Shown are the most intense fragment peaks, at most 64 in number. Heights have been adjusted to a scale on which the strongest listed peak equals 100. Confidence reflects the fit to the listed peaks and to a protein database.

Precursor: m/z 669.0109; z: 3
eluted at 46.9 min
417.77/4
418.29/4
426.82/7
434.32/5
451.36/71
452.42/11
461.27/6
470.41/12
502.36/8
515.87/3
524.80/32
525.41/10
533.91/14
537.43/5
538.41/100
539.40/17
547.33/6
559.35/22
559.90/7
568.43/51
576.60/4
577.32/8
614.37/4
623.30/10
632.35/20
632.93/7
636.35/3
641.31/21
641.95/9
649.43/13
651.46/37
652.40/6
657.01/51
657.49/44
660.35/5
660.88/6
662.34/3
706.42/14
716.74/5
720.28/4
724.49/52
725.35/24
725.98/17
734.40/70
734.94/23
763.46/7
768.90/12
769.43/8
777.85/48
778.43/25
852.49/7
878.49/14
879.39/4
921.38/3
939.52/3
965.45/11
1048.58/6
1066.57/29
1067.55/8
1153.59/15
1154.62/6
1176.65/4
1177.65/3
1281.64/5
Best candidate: [TMTpro]-EIDTDSTSQGESK[TMTpro] - 0.99
Precursor error: -1.8 ppm
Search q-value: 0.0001
From protein: E3 SUMO-protein ligase RanBP2 (RANBP2, P49792)
Residues: 2824-2836
Precursor neutral mass: 2004.011 Da
Order not fixed by the main ion series: E1-I2, G10-E11
Fragment matches:
417.77/4 (unassigned)
418.29/4 (unassigned)
426.82/7 (y5²⁺)
434.32/5 (unassigned)
451.36/71 (y1)
452.42/11 (y1 iso1)
461.27/6 (y6-H2O²⁺)
470.41/12 (y6²⁺)
502.36/8 (unassigned)
515.87/3 (unassigned)
524.80/32 (b7-H2O²⁺)
525.41/10 (unassigned)
533.91/14 (b7²⁺)
537.43/5 (unassigned)
538.41/100 (y2)
539.40/17 (y2 iso1)
547.33/6 (b2)
559.35/22 (unassigned)
559.90/7 (unassigned)
568.43/51 (b8-H2O²⁺)
576.60/4 (unassigned)
577.32/8 (b8²⁺)
614.37/4 (unassigned)
623.30/10 (unassigned)
632.35/20 (b9-H2O²⁺)
632.93/7 (unassigned)
636.35/3 (unassigned)
641.31/21 (b9²⁺)
641.95/9 (unassigned)
649.43/13 (y3-H2O)
651.46/37 (unassigned)
652.40/6 (unassigned)
657.01/51 (unassigned)
657.49/44 (unassigned)
660.35/5 (unassigned)
660.88/6 (b10-H2O²⁺)
662.34/3 (b3)
706.42/14 (y4-H2O)
716.74/5 (unassigned)
720.28/4 (unassigned)
724.49/52 (y4)
725.35/24 (y4 iso1)
725.98/17 (unassigned)
734.40/70 (b11²⁺)
734.94/23 (unassigned)
763.46/7 (b4)
768.90/12 (b12-H2O²⁺)
769.43/8 (unassigned)
777.85/48 (b12²⁺)
778.43/25 (unassigned)
852.49/7 (y5)
878.49/14 (b5)
879.39/4 (b5 iso1)
921.38/3 (unassigned)
939.52/3 (y6)
965.45/11 (b6)
1048.58/6 (b7-H2O)
1066.57/29 (b7)
1067.55/8 (b7 iso1)
1153.59/15 (b8)
1154.62/6 (b8 iso1)
1176.65/4 (unassigned)
1177.65/3 (unassigned)
1281.64/5 (b9)

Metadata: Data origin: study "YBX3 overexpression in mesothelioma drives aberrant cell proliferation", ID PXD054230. Source species: Homo sapiens. Conditions of this sample: material: cultured cells; mixed conditions: mesothelioma patient-derived cell lines 7T, 8T, 13T and healthy primary control cells. The enzyme used for digestion was trypsin. Fragmentation was carried out by CID, with Orbitrap Fusion Lumos as the instrument. The fragment scans are low resolution (about ±0.5 m/z).